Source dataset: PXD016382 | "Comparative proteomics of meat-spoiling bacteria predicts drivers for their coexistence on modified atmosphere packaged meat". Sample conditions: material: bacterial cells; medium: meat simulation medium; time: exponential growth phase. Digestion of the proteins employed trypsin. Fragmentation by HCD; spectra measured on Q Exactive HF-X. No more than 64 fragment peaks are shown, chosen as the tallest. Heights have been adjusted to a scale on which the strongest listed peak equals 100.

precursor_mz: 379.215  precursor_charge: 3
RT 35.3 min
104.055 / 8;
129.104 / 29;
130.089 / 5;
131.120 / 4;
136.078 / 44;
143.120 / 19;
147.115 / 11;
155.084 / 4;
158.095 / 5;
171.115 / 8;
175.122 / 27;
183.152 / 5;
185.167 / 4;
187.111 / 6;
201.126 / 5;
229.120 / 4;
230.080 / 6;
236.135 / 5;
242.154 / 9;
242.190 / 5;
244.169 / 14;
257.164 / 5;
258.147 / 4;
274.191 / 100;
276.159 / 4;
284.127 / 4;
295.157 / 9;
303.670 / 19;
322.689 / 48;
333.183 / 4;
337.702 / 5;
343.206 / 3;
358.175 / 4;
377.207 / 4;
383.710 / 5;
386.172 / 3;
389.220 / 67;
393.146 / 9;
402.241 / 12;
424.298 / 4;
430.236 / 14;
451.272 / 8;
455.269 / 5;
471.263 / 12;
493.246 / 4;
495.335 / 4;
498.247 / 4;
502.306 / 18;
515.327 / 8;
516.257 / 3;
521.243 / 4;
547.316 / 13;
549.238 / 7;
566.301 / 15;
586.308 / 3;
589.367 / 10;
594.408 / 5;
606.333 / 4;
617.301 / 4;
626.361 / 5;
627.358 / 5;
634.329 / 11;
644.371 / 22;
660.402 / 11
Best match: LKNDYIDVR, probability 99%
Elemental formula: C50H82N14O16 | Bond coverage: 6 of 8 | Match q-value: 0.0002 | Protein match: Chromosome partition protein Smc (smc, A0A2X0QQ28) | Protein positions: 381-389 | Species: Brochothrix thermosphacta | Neutral mass: 1134.623 Da
Assigned peaks:
104.055 / 8 ?;
129.104 / 29 ?;
130.089 / 5 ?;
131.120 / 4 ?;
136.078 / 44 immonium Y;
143.120 / 19 ?;
147.115 / 11 ?;
155.084 / 4 ?;
158.095 / 5 y1-NH3;
171.115 / 8 ?;
175.122 / 27 y1;
183.152 / 5 ?;
185.167 / 4 ?;
187.111 / 6 ?;
201.126 / 5 internal-ID-CO;
229.120 / 4 internal-ID;
230.080 / 6 internal-ND;
236.135 / 5 b4^2;
242.154 / 9 ?;
242.190 / 5 b2;
244.169 / 14 ?;
257.164 / 5 y2-NH3;
258.147 / 4 ?;
274.191 / 100 y2;
276.159 / 4 ?;
284.127 / 4 ?;
295.157 / 9 ?;
303.670 / 19 ?;
322.689 / 48 ?;
333.183 / 4 ?;
337.702 / 5 ?;
343.206 / 3 ?;
358.175 / 4 internal-KND;
377.207 / 4 ?;
383.710 / 5 ?;
386.172 / 3 ?;
389.220 / 67 y3;
393.146 / 9 internal-NDY;
402.241 / 12 ?;
424.298 / 4 ?;
430.236 / 14 ?;
451.272 / 8 ?;
455.269 / 5 ?;
471.263 / 12 b4;
493.246 / 4 ?;
495.335 / 4 ?;
498.247 / 4 ?;
502.306 / 18 y4;
515.327 / 8 ?;
516.257 / 3 ?;
521.243 / 4 internal-KNDY;
547.316 / 13 ?;
549.238 / 7 ?;
566.301 / 15 ?;
586.308 / 3 ?;
589.367 / 10 ?;
594.408 / 5 ?;
606.333 / 4 a5;
617.301 / 4 b5-NH3;
626.361 / 5 ?;
627.358 / 5 ?;
634.329 / 11 b5;
644.371 / 22 ?;
660.402 / 11 ?